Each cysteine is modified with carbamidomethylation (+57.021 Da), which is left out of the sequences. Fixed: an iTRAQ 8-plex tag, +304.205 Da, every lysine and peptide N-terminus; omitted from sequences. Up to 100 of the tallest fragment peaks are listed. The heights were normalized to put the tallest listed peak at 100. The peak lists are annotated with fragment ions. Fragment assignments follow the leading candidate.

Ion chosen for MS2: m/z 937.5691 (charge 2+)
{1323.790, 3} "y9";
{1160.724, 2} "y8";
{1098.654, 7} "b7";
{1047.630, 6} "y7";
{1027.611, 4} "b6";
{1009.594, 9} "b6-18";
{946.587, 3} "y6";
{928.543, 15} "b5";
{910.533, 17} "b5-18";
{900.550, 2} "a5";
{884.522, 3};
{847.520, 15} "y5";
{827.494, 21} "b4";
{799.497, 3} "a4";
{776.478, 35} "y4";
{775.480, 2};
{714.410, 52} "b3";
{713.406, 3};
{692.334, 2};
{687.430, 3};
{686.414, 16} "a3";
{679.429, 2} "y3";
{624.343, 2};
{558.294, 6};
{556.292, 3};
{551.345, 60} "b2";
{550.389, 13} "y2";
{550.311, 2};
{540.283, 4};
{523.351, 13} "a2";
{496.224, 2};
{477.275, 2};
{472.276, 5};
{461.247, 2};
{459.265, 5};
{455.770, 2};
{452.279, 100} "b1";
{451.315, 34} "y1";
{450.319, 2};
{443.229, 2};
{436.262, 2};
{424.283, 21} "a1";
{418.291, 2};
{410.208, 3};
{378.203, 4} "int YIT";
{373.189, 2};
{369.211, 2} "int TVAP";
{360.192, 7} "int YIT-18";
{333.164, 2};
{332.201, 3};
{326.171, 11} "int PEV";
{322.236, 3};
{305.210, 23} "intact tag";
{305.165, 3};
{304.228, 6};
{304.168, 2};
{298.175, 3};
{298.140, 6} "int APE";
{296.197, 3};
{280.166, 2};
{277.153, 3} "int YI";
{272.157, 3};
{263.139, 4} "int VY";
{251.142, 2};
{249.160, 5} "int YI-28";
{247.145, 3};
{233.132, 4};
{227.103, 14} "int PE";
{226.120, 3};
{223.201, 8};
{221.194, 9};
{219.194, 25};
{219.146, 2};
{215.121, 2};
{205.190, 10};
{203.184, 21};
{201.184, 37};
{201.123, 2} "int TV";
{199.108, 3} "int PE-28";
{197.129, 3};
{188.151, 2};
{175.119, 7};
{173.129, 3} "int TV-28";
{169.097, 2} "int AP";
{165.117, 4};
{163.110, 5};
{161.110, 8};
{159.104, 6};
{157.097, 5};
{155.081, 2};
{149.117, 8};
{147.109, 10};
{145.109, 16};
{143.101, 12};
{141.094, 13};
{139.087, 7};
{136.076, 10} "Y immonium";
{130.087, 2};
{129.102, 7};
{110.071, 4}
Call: FVYITVAPEVK (99%)
Monoisotopic mass: 1873.1174 Da
Explained intensity: 62%
Organism: Phaeodactylum tricornutum
Precursor neutral mass: 1873.124 Da
Order taken from the database: none

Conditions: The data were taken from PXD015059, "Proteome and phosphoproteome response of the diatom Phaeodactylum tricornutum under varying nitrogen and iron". The analysed material came from Phaeodactylum tricornutum. Sample details: material: cells. Digestion was done with trypsin. Acquisition was done on LTQ Orbitrap Velos.